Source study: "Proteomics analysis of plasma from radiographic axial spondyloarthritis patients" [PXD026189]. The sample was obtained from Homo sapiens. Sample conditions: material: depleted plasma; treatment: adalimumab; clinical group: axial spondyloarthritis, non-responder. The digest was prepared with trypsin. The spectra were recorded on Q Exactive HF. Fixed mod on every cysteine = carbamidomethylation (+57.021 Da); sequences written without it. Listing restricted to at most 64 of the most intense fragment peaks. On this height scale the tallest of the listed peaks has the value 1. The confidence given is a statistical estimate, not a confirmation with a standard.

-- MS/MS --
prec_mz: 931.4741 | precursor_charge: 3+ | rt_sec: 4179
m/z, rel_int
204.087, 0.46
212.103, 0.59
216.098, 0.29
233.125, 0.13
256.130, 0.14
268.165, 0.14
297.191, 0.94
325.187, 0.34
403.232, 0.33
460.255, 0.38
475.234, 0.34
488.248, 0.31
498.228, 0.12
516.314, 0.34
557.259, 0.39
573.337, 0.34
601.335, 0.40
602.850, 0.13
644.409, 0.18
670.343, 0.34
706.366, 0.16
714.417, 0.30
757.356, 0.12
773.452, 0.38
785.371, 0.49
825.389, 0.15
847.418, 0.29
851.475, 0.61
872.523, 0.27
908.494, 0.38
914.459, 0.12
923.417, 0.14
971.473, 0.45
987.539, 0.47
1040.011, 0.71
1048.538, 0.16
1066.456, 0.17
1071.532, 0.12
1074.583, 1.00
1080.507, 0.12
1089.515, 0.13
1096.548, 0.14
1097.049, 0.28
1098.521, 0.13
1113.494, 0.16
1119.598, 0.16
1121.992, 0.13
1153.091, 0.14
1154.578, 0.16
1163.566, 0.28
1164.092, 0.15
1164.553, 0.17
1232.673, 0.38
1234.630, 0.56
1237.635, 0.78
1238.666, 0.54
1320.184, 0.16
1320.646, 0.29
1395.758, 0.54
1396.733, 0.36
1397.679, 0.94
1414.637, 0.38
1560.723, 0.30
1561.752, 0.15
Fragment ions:
212.103  b3
268.165  int(PGL)
297.191  a4
325.187  b4
403.232  y4
460.255  a5
488.248  b5
516.314  y5
573.337  a6
601.335  b6
644.409  y6
714.417  b7
773.452  y7
851.475  b8
872.523  y8
908.494  b9
971.473  y17^2
987.539  y9
1040.011  y18^2
1074.583  y10
1096.548  y19^2
1097.049  y19^2 M+1
1119.598  b11
1153.091  y20^2
1232.673  b12
1234.630  y21^2
1237.635  y11
1395.758  b13
1397.679  y12
1560.723  y13
Sequences that fit:
1. GPGLYLIHGPNLYCYSDVEKLNAAK [99%]
Modified residues: only the fixed ones
Calculated monoisotopic mass: 2791.4003 Da
Precursor neutral mass: 2791.400 Da
Cleavage: one end was not made by the enzyme